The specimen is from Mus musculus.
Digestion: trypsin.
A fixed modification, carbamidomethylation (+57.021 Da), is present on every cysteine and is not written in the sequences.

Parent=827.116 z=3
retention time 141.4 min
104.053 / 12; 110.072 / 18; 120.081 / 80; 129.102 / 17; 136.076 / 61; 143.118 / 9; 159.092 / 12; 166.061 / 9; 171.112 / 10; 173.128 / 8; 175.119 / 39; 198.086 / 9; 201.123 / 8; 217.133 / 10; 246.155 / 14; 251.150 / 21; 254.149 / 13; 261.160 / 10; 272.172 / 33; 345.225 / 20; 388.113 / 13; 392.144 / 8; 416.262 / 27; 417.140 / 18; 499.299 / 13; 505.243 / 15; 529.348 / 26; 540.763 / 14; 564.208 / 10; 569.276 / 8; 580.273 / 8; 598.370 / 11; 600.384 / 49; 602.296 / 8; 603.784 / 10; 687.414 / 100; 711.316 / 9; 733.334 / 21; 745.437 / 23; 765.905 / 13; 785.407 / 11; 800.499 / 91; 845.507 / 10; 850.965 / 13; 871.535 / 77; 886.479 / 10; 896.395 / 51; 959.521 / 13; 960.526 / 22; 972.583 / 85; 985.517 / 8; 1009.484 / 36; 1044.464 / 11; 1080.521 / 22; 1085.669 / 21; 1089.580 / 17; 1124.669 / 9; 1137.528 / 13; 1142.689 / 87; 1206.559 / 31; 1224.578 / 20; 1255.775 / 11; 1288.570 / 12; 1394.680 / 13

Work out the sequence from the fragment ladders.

Charge 3+ and m/z 827.116 put the neutral mass of the precursor at 2478.326 Da.

y series, C-terminal end first, starting from the mass of water plus a proton (19.018):
y1 175.119: +156.101 = R
y2 246.155: +71.036 = A
y3 345.225: +99.070 = V
y4 416.262: +71.037 = A
y5 529.348: +113.086 = L/I
y6 600.384: +71.036 = A
y7 687.414: +87.030 = S
y8 800.499: +113.085 = L/I
y9 871.535: +71.036 = A
y10 972.583: +101.048 = T
y11 1085.669: +113.086 = L/I
y12 1142.689: +57.020 = G
y13 1255.775: +113.086 = L/I
Subtracting the last y ion from MH+: 1223.56 = a gap of unknown composition

The b ions, taken from the N-terminus, build up from a proton (1.007):
b2 251.150: +250.143 = a gap that could be H + L/I
b ion 602.296: +351.146 = a gap of unknown composition
b ion 733.334: +131.038 = M
b ion 896.395: +163.061 = Y
b ion 1009.484: +113.089 = L/I
b ion 1080.521: +71.037 = A
b ion 1137.528: +57.007 = G
b ion 1224.578: +87.050 = S
b ion 1394.680: +170.102 = a gap that could be A + V, or G + L/I

These singly charged ions give only part of the sequence: {250.143}{351.146}MYLAGSLGLTALSALAVAR. Mass does not tell L from I, so L stands for either.

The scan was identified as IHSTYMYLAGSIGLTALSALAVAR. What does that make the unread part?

250.143 Da is IH, whose residues add up to 250.143.
351.146 Da is STY, whose residues add up to 351.143.
Peptide mass: 2478.330 Da (calculated).

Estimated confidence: almost certain, 99%
Assignments: 104.053 M immonium, 110.072 H immonium, 136.076 Y immonium, 143.118 IG-CO internal, 171.112 IG internal, 173.128 SI-CO internal, 175.119 y1, 201.123 SI internal, 246.155 y2, 251.150 b2, 345.225 y3, 416.262 y4, 505.243 b8++, 529.348 y5, 540.763 b9++, 569.276 b10++, 600.384 y6, 602.296 b5, 603.784 b11-H2O++, 687.414 y7, 733.334 b6, 800.499 y8, 871.535 y9, 896.395 b7, 972.583 y10, 1009.484 b8, 1080.521 b9, 1085.669 y11, 1124.669 y12-H2O, 1137.528 b10, 1142.689 y12, 1206.559 b11-H2O, 1224.578 b11, 1255.775 y13, 1394.680 b13